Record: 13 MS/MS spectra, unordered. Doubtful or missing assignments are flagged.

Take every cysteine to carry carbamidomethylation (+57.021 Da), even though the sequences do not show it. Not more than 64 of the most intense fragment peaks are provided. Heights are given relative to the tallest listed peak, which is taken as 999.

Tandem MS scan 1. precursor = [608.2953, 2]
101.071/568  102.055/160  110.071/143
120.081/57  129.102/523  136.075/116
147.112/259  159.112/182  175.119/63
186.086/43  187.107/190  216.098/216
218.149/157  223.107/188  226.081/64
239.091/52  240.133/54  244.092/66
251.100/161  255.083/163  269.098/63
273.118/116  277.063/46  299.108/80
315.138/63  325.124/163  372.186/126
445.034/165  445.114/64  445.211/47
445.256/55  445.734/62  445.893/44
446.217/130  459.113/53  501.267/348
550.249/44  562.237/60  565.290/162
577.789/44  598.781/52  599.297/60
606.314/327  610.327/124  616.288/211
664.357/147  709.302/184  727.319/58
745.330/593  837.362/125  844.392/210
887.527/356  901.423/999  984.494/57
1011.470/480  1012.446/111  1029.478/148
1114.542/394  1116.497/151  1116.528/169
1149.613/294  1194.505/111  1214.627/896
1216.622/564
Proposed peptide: VSQGVEDGPEAK (99%)
Calculated monoisotopic mass: 1214.5779 Da
Explained peaks: 901.423 (y9), 745.330 (y7), 101.071 (Imm-Q), 129.102 (y1-18), 1011.470 (y10-18), 501.267 (y5), 147.112 (y1), 616.288 (y6), 844.392 (y8), 187.107 (b2), 159.112 (a2), 102.055 (Imm-E), 218.149 (y2), 1029.478 (y10), 372.186 (b4), 273.118 (int(SQG)), 1012.446 (y10-17), 727.319 (y7-18), 550.249 (y11-17^2)

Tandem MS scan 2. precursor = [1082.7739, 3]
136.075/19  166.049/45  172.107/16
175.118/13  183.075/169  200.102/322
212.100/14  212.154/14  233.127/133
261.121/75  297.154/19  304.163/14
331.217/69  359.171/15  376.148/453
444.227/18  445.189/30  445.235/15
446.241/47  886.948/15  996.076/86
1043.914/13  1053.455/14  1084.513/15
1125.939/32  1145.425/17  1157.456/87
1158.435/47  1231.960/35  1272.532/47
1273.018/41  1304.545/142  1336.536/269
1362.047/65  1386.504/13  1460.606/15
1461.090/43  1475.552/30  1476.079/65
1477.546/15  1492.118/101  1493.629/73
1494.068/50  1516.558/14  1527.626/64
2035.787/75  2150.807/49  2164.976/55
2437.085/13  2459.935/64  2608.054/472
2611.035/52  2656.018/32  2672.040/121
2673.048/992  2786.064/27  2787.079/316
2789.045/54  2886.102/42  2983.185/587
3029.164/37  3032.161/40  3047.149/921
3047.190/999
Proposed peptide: AQPYDPNFYDETYDYGGFTM(ox)M(ox)FDDRR (90%)
Calculated monoisotopic mass: 3245.3019 Da
Explained peaks: 3047.190 (y24), 2983.185 (y24-64), 2608.054 (y21-64), 376.148 (int(PYD)), 200.102 (b2), 2787.079 (y22), 1336.536 (y21^2), 183.075 (b2-17), 2672.040 (y21), 1157.456 (y18^2), 2035.787 (y16), 331.217 (y2), 1527.626 (y12), 2150.807 (y17), 446.241 (y3), 3029.164 (y24-18), 297.154 (b3), 136.075 (Imm-Y), 172.107 (a2), 359.171 (int(PNF)), 175.118 (y1)

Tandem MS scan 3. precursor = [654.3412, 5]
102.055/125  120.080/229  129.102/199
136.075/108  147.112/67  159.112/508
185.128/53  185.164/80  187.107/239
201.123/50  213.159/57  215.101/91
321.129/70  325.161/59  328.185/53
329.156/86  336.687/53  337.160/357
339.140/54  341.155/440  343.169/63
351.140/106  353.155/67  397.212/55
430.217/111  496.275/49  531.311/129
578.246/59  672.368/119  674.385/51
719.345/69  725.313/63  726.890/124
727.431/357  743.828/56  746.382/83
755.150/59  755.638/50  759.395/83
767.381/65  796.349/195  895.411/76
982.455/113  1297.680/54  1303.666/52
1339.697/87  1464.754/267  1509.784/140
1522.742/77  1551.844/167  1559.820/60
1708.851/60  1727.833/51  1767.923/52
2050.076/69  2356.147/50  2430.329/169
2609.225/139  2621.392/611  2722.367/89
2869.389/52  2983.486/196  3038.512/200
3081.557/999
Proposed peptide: SVVLM(ox)SHLGRPDGVPM(ox)PDKYSLEPVAAELK (90%)
Calculated monoisotopic mass: 3266.6679 Da
Explained peaks: 3081.557 (y28), 159.112 (a2), 727.431 (y7), 1464.754 (b14), 187.107 (b2), 129.102 (y1-18), 531.311 (y5), 102.055 (Imm-E), 136.075 (Imm-Y), 2722.367 (y25), 147.112 (y1), 1559.820 (y14), 1708.851 (b16), 2869.389 (y26)

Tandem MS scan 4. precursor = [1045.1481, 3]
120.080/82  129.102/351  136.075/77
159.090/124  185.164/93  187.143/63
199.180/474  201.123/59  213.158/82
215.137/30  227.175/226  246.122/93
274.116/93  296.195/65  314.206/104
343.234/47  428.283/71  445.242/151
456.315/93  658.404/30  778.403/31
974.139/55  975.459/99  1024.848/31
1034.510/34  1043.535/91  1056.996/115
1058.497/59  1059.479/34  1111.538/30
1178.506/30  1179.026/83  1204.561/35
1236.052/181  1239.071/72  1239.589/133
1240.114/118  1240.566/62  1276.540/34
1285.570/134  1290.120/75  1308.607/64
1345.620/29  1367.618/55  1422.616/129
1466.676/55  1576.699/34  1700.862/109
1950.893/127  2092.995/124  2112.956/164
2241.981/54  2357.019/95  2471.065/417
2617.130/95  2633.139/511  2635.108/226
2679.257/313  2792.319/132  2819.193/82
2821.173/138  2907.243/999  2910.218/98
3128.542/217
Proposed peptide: LISWYDNEYGYSNRVVDLM(ox)AYMASKE (50%); else LISWYDNEYGYSNRVVDLMAYM(ox)ASKE (40%)
The doubt is over which residue is modified.
Explained peaks, taking the likeliest candidate: 2907.243 (y24), 199.180 (a2), 2471.065 (y21), 227.175 (b2), 1236.052 (y21^2), 2112.956 (y18), 159.090 (Imm-W), 1056.996 (y18^2), 314.206 (b3), 975.459 (y17^2), 2617.130 (y22-17), 136.075 (Imm-Y), 296.195 (b3-18), 2241.981 (y19), 1059.479 (y9), 1178.506 (y20^2)

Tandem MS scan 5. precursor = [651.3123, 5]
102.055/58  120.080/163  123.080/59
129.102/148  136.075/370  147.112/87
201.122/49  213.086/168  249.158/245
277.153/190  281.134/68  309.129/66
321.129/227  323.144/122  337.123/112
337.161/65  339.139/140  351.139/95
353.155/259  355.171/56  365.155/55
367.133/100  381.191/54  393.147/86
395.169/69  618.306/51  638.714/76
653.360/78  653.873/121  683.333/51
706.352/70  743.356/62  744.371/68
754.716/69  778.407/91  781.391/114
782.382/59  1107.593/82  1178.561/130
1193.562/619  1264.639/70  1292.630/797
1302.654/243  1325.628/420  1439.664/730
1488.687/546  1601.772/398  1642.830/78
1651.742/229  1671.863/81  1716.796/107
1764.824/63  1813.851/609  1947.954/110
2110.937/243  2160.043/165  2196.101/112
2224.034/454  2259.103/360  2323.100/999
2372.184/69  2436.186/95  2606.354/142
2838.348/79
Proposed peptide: GTISREHPWEVM(ox)PDLYFYRDPEEIEK (90%)
Calculated monoisotopic mass: 3251.5234 Da
Explained peaks: 1292.630 (b11), 1439.664 (b12), 1193.562 (b10), 1813.851 (y14), 1488.687 (y11), 1325.628 (y10), 1601.772 (y12), 136.075 (Imm-Y), 249.158 (int(LY-28)), 1651.742 (b14), 277.153 (int(LY)), 213.086 (int(PD)), 120.080 (Imm-F), 129.102 (y1-18), 1178.561 (y9), 781.391 (b7), 1716.796 (y13), 147.112 (y1), 1264.639 (a11), 744.371 (y6), 1764.824 (b15), 102.055 (Imm-E), 201.122 (int(IS))

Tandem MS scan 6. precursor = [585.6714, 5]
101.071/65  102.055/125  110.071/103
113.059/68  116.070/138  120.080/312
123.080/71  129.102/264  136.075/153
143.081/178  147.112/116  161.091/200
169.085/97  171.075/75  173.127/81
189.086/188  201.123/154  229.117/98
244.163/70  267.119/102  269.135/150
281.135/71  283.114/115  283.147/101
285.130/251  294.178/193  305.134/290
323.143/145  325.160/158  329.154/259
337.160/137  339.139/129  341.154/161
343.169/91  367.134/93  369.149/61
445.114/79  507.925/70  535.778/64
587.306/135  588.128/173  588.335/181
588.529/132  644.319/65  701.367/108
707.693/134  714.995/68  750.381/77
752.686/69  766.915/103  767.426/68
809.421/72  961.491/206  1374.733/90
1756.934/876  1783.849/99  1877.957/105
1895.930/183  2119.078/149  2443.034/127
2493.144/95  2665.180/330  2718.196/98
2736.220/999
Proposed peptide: STAGDTHLGGEDFDNRM(ox)VNHFIAEFK (90%)
Calculated monoisotopic mass: 2923.3195 Da
Explained peaks: 2736.220 (y24), 2665.180 (y23), 120.080 (Imm-F), 129.102 (y1-18), 161.091 (a2), 294.178 (y2), 189.086 (b2), 102.055 (Imm-E), 147.112 (y1), 110.071 (Imm-H), 1783.849 (y14), 2718.196 (y24-18), 2493.144 (y21), 171.075 (b2-18), 507.925 (y12^3)

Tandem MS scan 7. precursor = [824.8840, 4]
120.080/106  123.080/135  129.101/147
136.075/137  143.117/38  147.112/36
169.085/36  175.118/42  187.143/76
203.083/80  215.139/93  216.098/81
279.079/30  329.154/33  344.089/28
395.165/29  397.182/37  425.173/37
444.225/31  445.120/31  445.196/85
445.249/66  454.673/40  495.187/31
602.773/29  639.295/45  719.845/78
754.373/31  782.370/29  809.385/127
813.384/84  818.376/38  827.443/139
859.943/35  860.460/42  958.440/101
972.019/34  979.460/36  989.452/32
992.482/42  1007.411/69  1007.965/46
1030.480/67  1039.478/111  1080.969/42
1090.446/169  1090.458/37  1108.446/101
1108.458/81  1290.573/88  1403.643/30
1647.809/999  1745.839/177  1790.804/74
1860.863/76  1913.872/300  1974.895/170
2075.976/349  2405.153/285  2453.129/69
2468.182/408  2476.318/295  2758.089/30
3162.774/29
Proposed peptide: M(ox)MVDKDGDVTITNDGATILSM(ox)MDVDHQIAK (25%); else M(ox)MVDKDGDVTITNDGATILSMM(ox)DVDHQIAK (25%); else MM(ox)VDKDGDVTITNDGATILSM(ox)MDVDHQIAK (20%); else MM(ox)VDKDGDVTITNDGATILSMM(ox)DVDHQIAK (20%)
The doubt is over which residue is modified.
Explained peaks, taking the likeliest candidate: 2075.976 (y19), 1745.839 (y16), 1974.895 (y18), 129.101 (y1-18), 809.385 (y14^2), 1039.478 (y9-17), 1290.573 (y11), 1108.458 (b10), 1860.863 (y17), 1007.411 (b9), 454.673 (b8^2), 1090.458 (b10-18), 979.460 (y18-17^2), 147.112 (y1), 279.079 (b2), 1403.643 (y12), 602.773 (b11-17^2)

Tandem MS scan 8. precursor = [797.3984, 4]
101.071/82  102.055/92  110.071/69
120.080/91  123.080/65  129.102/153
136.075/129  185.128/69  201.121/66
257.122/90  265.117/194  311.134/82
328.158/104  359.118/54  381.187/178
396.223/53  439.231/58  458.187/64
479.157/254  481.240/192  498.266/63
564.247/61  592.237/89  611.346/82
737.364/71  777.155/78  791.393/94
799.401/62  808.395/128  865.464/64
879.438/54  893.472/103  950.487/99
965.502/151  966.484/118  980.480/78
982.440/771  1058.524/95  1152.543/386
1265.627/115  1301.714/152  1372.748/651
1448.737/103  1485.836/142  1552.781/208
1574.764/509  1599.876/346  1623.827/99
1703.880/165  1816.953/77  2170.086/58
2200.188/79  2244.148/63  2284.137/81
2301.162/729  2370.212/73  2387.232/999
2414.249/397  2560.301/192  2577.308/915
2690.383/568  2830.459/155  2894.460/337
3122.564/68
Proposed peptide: EYGM(ox)IYLGKDTNGENIAESLVAEGLATRR (90%)
Calculated monoisotopic mass: 3185.5663 Da
Explained peaks: 2577.308 (y24), 2301.162 (y22), 1372.748 (y13), 2690.383 (y25), 2414.249 (y23), 1599.876 (y15), 2894.460 (y27), 479.157 (b4-18), 265.117 (a2), 2560.301 (y24-17), 2830.459 (y27-64), 1301.714 (y12), 965.502 (y27^3), 1485.836 (y14), 136.075 (Imm-Y), 893.472 (y17^2), 950.487 (y18^2), 1058.524 (y20^2), 102.055 (a1), 592.237 (b5-18), 2284.137 (y22-17), 185.128 (int(IA)), 201.121 (int(SL)), 2244.148 (y21)

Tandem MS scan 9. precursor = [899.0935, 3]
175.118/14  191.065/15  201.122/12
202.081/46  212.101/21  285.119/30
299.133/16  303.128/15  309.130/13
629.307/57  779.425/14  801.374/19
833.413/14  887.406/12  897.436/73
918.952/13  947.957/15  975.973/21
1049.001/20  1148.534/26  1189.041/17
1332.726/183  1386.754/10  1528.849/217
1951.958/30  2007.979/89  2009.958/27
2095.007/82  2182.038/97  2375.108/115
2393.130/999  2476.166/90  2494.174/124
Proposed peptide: NSTPNSSGGGGGGSGGNDQLSKTNLYIR (90%)
Calculated monoisotopic mass: 2694.2594 Da
Explained peaks: 2393.130 (y25), 1332.726 (y11-18), 2494.174 (y26), 2375.108 (y25-18), 2182.038 (y23), 2476.166 (y26-18), 2007.979 (y21), 2095.007 (y22), 202.081 (b2), 285.119 (b3-18), 1148.534 (y24^2), 975.973 (y20^2), 212.101 (int(PN)), 299.133 (int(PNS)), 303.128 (b3), 779.425 (y6), 175.118 (y1), 833.413 (y15^2), 918.952 (y18^2), 201.122 (int(LS))

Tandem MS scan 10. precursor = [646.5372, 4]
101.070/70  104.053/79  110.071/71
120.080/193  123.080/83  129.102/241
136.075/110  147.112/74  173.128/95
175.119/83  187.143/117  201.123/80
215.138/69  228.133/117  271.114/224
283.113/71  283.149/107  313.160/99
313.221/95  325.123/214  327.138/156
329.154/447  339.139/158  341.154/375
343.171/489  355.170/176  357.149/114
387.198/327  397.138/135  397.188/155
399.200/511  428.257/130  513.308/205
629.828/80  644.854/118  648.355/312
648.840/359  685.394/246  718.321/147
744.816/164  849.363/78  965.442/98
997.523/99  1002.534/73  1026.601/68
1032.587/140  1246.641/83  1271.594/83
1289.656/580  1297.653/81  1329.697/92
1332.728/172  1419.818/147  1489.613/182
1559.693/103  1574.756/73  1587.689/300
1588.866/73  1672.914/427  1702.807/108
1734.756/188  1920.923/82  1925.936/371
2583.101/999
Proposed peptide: LRRECPSDECGAGVFMGSHFDR (60%)
Explained peaks: 2583.101 (precursor), 1587.689 (b14), 120.080 (Imm-F), 1734.756 (b15), 744.816 (b13^2), 718.321 (y6), 1559.693 (a14), 175.119 (y1), 104.053 (Imm-M), 849.363 (y7), 110.071 (Imm-H)

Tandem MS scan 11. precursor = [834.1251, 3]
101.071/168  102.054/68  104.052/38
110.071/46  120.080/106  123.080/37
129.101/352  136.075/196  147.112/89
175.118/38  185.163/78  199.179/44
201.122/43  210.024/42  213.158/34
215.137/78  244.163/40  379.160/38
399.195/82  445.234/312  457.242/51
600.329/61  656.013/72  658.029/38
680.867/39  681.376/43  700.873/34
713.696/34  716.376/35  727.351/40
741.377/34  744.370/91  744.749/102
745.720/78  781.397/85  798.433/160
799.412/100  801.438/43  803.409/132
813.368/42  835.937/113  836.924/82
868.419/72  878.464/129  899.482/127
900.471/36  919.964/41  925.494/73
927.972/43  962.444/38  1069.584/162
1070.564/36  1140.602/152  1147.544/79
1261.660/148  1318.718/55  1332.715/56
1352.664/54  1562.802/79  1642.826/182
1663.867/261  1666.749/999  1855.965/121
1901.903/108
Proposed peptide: LKDQTDGKYVLVAGITPTPLGEGK (90%)
Calculated monoisotopic mass: 2499.3585 Da
Explained peaks: 129.101 (y1-18), 136.075 (Imm-Y), 101.071 (Imm-Q), 1069.584 (y11), 798.433 (y8), 1140.602 (b22-17^2), 1261.660 (b11), 899.482 (y9), 147.112 (y1), 781.397 (y8-17), 102.054 (Imm-E), 600.329 (y6), 801.438 (b15^2), 680.867 (b12^2), 716.376 (b13^2)

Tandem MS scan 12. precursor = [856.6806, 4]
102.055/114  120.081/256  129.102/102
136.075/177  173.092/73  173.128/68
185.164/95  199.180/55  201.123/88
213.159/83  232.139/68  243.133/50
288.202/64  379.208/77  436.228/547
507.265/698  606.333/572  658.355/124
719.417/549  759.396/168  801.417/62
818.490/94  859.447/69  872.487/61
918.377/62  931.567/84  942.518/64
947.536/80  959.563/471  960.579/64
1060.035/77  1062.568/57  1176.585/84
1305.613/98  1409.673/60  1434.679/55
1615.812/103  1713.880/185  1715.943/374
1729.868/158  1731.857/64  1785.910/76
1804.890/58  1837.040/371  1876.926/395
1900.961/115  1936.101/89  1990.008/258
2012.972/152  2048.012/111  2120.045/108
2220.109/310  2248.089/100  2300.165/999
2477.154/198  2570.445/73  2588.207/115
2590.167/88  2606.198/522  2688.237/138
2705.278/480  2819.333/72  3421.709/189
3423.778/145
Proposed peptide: NGKKITAFVPNDGCLNFIEENDEVLVAGFGR (99%)
Calculated monoisotopic mass: 3422.6929 Da
Explained peaks: 507.265 (y5), 606.333 (y6), 719.417 (y7), 436.228 (y4), 2606.198 (b23), 2705.278 (b24), 959.563 (b9), 1876.926 (b17), 2220.109 (a20), 1990.008 (b18), 120.081 (Imm-F), 2477.154 (b22), 1729.868 (b16), 2688.237 (b24-17), 2588.207 (b23-18), 102.055 (Imm-E), 1615.812 (b15), 2248.089 (b20), 185.164 (int(VL-28)), 818.490 (y8), 931.567 (a9), 1176.585 (y11), 213.159 (int(VL)), 947.536 (y9), 1060.035 (b19^2), 379.208 (y3), 173.092 (int(TA)), 232.139 (y2), 1409.673 (b25^2), 1062.568 (y10), 1434.679 (y13), 243.133 (int(IE))

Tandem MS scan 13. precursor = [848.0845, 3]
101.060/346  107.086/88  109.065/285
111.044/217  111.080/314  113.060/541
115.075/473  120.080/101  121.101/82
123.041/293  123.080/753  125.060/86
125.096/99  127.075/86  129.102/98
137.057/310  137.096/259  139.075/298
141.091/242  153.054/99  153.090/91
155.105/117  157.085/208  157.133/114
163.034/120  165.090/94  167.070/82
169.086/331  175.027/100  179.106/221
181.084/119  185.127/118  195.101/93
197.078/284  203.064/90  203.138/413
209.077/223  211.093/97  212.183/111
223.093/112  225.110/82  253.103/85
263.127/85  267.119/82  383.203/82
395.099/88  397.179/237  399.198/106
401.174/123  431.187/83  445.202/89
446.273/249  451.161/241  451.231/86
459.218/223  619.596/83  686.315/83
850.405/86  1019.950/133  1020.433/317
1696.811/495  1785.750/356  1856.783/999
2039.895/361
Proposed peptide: LGQDEDM(ox)DVKYFAQEAISVLALA (60%)
Explained peaks: 1856.783 (b16), 203.138 (y2), 2039.895 (b18-17), 1785.750 (b15), 1020.433 (b18-17^2), 397.179 (b4-17), 1019.950 (b18-18^2), 185.127 (y2-18), 120.080 (Imm-F)

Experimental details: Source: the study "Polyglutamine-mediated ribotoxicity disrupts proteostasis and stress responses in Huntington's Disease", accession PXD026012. The study's record names Homo sapiens and Mus musculus. The digesting enzyme was trypsin. Note that fragments of known charge are reported as if singly charged.